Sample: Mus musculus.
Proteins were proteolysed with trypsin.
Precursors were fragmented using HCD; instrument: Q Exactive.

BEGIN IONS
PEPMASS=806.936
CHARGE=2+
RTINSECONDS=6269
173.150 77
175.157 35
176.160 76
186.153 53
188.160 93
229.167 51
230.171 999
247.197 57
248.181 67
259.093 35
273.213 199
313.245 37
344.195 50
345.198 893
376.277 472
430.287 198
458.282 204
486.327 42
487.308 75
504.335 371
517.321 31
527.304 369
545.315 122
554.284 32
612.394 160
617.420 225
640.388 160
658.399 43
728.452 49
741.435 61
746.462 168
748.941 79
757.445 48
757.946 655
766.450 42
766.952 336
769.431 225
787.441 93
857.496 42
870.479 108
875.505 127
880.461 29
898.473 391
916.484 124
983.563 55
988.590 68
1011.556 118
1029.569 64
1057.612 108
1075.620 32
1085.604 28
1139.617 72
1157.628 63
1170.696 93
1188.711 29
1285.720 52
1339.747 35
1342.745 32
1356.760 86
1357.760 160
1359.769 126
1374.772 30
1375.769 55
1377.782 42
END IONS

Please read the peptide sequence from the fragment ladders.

The precursor ion at m/z 806.936 carries charge 2+, so its neutral mass is 1611.857 Da.

The y ions, taken from the C-terminus, build up from water plus a proton (19.018):
y1 376.277: +357.259 = K(+229.16)
y2 504.335: +128.058 = Q
y3 617.420: +113.085 = L/I
y4 746.462: +129.042 = E
y5 875.505: +129.043 = E
y6 988.590: +113.085 = L/I
MH+ minus the last y ion: 624.27 = a gap (residues unknown)

b ions in order from the N-terminus, measured from a proton (1.007):
b1 345.198: +344.191 = D with the terminal +229.16
b2 458.282: +113.084 = L/I

Given the precursor mass, the b ion at 458.282 and the y ion at 988.590 break bonds that are 167.00 apart: S(+79.97)

The match is the peptide [TMT6plex]-DLS[Phospho]LEEIQK[TMT6plex]. Its calculated mass is 1611.853 Da. The mass differences alone cannot distinguish L from I.

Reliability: firm
Annotation: 376.277 [y1], 504.335 [y2], 617.420 [y3], 746.462 [y4], 875.505 [y5], 988.590 [y6], 345.198 [b1], 458.282 [b2], 486.327 [y2-H2O], 487.308 [y2-NH3], 728.452 [y4-H2O], 857.496 [y5-H2O], 1057.612 [y7-H3PO4], 1170.696 [y8-H3PO4], 527.304 [b3-H3PO4], 640.388 [b4-H3PO4], 769.431 [b5-H3PO4], 898.473 [b6-H3PO4], 1011.556 [b7-H3PO4], 1139.617 [b8-H3PO4], 430.287 [a2], 757.946 [precursor-H3PO4(2+)], 259.093 [int. EE], 230.171 [whole tag]